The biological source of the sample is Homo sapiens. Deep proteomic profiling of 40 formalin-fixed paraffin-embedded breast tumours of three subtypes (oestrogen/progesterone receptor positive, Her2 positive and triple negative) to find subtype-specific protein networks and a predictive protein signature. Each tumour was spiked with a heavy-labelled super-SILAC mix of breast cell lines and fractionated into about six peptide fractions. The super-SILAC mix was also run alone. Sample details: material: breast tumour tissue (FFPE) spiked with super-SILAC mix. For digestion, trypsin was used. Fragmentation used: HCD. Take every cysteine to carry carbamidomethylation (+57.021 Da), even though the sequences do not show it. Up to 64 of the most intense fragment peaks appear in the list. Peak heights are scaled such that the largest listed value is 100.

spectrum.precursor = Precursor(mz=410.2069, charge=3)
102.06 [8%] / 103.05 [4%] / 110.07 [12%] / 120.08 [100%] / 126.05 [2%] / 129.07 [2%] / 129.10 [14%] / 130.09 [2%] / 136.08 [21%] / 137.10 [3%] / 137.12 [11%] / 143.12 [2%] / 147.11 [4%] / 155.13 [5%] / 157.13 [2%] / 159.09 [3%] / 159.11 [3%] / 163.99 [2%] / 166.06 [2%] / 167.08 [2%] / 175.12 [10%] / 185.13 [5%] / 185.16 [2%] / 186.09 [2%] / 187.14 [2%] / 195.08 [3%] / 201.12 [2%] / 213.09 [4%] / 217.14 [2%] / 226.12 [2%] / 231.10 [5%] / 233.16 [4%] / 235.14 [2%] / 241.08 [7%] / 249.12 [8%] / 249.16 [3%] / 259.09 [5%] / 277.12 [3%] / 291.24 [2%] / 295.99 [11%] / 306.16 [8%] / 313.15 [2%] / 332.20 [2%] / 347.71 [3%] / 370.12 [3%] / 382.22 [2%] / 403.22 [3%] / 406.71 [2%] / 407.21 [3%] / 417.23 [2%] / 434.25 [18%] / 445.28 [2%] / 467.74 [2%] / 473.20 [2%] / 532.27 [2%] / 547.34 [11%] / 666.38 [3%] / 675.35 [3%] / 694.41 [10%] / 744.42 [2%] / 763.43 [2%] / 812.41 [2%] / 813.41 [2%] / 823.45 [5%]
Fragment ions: y1+ +R (175.12) | y2+ +M (306.16) | y3+ +K (434.25) | y4+ +I (547.34) | y5+ +F (694.41) | y5++ (347.71) | y6+ +E (823.45) | b2+ +FE (277.12) | y3-NH3+ (417.23) | y6-H2O++ (403.22) | y7-H2O++ (467.74) | y8-H2O++ (532.27) | a2+ (249.12) | internal EE-CO (231.10) | internal EE-H2O (241.08) | internal EE (259.09) | Imm-E (102.06) | Imm-F (120.08)
Likeliest peptide: FEEEFIKMR [99%]
Molecular formula: C56H85N13O16S | Neutral mass: 1227.599 Da | Order taken from the database: F1-E2